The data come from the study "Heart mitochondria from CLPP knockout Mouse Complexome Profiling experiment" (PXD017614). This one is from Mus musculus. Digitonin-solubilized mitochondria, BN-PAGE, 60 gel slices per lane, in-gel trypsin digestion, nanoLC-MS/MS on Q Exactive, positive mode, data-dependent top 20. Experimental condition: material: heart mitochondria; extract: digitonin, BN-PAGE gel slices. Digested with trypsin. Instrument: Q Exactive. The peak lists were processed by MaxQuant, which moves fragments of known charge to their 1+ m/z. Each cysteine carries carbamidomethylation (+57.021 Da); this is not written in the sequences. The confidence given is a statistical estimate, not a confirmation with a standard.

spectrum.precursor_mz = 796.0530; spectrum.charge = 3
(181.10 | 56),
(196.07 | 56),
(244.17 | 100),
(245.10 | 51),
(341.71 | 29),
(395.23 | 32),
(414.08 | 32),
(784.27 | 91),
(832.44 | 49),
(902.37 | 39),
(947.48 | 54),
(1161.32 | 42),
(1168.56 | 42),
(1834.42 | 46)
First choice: M[+15.9949]PRCPAGAM[+15.9949]DEGPVDLRTRPK (60%)
Ions assigned: 244.17 = y(2); 181.10 = b(2)-CH4SO; 245.10 = b(2)